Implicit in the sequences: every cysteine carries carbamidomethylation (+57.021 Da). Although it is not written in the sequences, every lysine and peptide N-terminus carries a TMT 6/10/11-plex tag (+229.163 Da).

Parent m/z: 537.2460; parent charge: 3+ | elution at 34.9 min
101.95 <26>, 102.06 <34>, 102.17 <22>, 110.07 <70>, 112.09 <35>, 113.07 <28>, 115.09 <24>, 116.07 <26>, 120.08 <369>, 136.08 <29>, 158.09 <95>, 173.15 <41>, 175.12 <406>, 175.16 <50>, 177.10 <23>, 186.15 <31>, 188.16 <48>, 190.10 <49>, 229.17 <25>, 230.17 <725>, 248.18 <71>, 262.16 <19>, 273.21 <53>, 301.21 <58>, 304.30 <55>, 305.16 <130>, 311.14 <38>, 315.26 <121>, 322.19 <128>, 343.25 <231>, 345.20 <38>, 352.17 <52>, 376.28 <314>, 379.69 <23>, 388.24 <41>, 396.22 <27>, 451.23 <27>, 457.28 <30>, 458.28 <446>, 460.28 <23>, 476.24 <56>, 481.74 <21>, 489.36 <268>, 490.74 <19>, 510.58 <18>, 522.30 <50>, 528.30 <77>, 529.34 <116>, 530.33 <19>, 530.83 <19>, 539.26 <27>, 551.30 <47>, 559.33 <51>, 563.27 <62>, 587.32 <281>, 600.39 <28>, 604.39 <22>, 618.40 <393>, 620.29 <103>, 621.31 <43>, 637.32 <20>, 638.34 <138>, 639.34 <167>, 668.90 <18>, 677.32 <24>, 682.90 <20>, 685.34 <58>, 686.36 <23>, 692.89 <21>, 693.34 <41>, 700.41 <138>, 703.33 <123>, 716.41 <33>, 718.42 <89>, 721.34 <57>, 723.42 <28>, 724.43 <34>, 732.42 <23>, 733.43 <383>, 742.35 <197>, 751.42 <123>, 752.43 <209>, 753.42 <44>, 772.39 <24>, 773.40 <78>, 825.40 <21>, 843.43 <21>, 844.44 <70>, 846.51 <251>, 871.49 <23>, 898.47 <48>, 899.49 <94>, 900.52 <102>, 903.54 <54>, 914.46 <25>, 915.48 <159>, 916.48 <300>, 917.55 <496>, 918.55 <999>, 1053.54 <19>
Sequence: DMSGTM[+15.9949]GFSEFR
Confidence: firm, 99%
Modified residues: oxidation on M6
Elemental formula: C65[13C]4H105N16[15N]O23S2
Theoretical neutral mass: 1608.7115 Da
Precursor error: +2.9 ppm
Matched intensity: 25%
Bond coverage: 10 of 11
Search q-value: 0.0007
Source protein: Sorcin (Sri, A0ABK0LNI2)
Measured neutral mass: 1608.716 Da
Stretches of unproven order: F8-S9
Annotation: 112.09 is imm R-NH3, 120.08 is imm F, 158.09 is y1-NH3, 175.12 is y1, 230.17 is intact tag, 305.16 is y2-NH3, 322.19 is y2, 345.20 is b1, 451.23 is y3, 476.24 is b2, 563.27 is b3, 620.29 is b4, 685.34 is y5, 693.34 is a5, 703.33 is b5-H2O, 721.34 is b5, 742.35 is y6, 825.40 is y7-CH4SO

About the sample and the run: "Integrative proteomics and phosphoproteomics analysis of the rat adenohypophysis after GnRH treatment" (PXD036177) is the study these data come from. The biological material was derived from Rattus norvegicus. The sample: material: adenohypophysis; multiplexed conditions: negative control and GnRH (gonadorelin) treated. The proteins underwent trypsin digestion. Data were collected with HCD fragmentation on Q Exactive HF.